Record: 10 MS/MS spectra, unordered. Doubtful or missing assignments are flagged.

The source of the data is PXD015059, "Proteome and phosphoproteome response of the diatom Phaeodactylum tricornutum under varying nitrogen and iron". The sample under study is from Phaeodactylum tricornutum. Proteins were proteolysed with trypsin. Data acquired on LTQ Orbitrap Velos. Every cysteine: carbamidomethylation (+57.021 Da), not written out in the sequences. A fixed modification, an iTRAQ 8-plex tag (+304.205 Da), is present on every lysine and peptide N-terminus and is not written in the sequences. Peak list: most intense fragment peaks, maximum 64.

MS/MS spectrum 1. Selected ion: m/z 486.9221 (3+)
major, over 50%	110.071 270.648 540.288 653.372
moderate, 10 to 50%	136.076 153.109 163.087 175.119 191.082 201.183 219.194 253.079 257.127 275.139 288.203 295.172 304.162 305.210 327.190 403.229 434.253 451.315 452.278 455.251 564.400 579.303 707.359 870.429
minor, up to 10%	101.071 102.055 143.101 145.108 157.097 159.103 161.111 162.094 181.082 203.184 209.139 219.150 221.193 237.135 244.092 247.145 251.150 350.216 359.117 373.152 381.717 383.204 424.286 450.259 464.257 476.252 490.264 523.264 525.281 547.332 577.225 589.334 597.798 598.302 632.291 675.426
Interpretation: FHYQAFWR
Est. probability: 75%
Also possible: something unlisted, 25%
What each peak is: 101.07 Imm-Q, 110.07 Imm-H, 136.08 Imm-Y, 175.12 y1, 295.17 b2++, 305.21 tag ion, 424.29 a1, 452.28 b1, 476.25 b5++, 579.30 y4, 589.33 b2, 707.36 y5, 870.43 y6

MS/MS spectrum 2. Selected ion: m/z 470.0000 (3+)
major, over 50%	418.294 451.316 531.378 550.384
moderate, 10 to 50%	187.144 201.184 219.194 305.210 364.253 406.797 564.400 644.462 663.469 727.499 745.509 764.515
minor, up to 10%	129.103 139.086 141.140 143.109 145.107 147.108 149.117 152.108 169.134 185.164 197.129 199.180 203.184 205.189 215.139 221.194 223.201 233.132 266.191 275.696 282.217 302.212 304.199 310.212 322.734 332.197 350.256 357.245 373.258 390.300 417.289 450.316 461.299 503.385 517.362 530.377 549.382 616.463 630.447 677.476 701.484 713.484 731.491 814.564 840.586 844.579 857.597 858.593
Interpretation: LILTIVK
Est. probability: 90%
Modifications: only the fixed ones
Precursor error: +6.8 ppm
Order not fixed by the main ion series: none
What each peak is: 187.14 internal LT-CO, 197.13 internal LT-H2O, 215.14 internal LT, 275.70 y2++, 305.21 tag ion, 390.30 a1, 418.29 b1, 451.32 y1, 503.39 a2, 531.38 b2, 550.38 y2, 616.46 a3, 644.46 b3, 663.47 y3, 727.50 b4-H2O, 745.51 b4, 764.52 y4, 840.59 b5-H2O, 858.59 b5

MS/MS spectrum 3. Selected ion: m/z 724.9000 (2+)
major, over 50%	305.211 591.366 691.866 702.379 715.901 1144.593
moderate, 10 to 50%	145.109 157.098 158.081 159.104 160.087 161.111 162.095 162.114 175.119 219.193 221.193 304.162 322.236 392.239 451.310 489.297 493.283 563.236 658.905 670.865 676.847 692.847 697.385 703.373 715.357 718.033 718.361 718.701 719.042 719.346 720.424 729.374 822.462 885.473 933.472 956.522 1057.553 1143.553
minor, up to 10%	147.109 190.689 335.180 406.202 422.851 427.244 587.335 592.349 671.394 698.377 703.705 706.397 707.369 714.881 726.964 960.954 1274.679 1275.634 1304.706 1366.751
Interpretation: STAGVPSAIGER
Est. probability: 70%
Also possible: something unlisted, 30%
What each peak is: 175.12 y1, 304.16 y2, 305.21 tag ion, 392.24 b1, 493.28 b2, 715.90 precursor-H2O++, 720.42 b5, 729.37 y7, 885.47 y9, 956.52 y10, 1057.55 y11, 1274.68 b11

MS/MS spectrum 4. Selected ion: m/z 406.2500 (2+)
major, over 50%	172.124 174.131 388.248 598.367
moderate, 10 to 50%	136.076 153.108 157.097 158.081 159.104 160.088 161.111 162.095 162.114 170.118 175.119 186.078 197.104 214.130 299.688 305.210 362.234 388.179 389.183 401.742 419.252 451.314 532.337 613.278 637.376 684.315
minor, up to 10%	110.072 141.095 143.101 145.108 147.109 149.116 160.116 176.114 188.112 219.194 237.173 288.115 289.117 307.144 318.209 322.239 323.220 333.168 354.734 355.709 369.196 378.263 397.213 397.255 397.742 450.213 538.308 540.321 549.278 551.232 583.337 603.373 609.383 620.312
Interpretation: unassigned

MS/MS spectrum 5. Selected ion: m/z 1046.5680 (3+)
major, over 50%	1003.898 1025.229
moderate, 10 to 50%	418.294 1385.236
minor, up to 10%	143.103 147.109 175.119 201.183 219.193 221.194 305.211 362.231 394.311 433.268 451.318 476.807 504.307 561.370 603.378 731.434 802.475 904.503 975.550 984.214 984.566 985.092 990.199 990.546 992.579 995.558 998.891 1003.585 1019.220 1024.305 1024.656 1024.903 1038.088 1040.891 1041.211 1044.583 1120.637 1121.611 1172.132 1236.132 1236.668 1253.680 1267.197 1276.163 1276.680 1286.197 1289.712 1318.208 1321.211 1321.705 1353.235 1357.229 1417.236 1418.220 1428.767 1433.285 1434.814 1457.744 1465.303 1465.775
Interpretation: GAAVQAIETLNNIYM[Oxidation]M[Oxidation]EGAARPLIVR
Est. probability: 80%
Also possible: something unlisted, 20%
What each peak is: 175.12 y1, 305.21 tag ion, 362.23 b1, 433.27 b2, 476.81 y9++, 504.31 b3, 603.38 b4, 731.43 b5, 802.48 b6, 1025.23 precursor-CH4SO+++, 1040.89 precursor-NH3+++, 1044.58 b8, 1321.21 y24-CH4SO++, 1321.71 y24-CH4SO++ isotope, 1353.24 y24++

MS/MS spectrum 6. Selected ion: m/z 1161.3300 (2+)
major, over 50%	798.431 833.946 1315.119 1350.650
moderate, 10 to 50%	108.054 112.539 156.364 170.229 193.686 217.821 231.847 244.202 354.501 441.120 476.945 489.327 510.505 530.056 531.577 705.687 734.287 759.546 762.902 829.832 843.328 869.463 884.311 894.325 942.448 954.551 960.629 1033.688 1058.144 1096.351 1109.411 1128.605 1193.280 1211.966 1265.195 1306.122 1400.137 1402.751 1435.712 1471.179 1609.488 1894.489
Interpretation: no confident match

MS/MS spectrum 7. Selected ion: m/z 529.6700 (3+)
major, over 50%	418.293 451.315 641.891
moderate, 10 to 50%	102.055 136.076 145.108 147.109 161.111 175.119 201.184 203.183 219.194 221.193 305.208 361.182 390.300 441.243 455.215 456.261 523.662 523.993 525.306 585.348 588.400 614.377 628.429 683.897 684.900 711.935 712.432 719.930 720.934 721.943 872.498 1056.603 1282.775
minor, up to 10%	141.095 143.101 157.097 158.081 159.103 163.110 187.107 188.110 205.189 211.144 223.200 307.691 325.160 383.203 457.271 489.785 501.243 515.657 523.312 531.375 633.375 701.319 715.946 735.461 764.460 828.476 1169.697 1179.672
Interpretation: LLGFASSKR
Est. probability: 45%
Also possible: something unlisted, 55%
What each peak is: 175.12 y1, 390.30 a1, 418.29 b1, 523.66 precursor-H2O+++, 523.99 precursor-NH3+++, 531.38 b2, 585.35 y8++, 588.40 b3, 735.46 b4, 764.46 y4-NH3, 1056.60 y7, 1169.70 y8

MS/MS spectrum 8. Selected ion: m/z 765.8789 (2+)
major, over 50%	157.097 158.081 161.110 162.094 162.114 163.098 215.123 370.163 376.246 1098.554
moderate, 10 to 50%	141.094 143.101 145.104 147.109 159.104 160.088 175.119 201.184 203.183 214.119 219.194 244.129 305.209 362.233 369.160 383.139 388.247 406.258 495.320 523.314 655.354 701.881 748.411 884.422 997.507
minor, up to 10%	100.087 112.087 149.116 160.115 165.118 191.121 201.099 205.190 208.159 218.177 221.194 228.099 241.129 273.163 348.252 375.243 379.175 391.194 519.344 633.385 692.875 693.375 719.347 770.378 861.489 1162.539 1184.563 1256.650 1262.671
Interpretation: TLNDINSM[Oxidation]M[Oxidation]R
Est. probability: 80%
Also possible: something unlisted, 20%
What each peak is: 112.09 Imm-R-NH3, 175.12 y1, 305.21 tag ion, 406.26 b1, 519.34 b2, 633.39 b3, 719.35 y6-CH4SO, 748.41 b4, 861.49 b5

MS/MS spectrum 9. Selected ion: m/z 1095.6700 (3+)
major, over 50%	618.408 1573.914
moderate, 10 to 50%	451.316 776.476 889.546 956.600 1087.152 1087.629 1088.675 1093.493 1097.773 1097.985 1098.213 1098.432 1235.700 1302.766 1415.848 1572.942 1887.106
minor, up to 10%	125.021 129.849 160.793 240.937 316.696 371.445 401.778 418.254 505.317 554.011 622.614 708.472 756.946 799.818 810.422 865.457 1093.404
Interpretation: none found

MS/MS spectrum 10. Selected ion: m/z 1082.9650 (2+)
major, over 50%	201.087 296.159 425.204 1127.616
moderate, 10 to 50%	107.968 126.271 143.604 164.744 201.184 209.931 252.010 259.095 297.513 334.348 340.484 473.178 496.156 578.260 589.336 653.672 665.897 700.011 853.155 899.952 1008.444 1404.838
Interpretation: unknown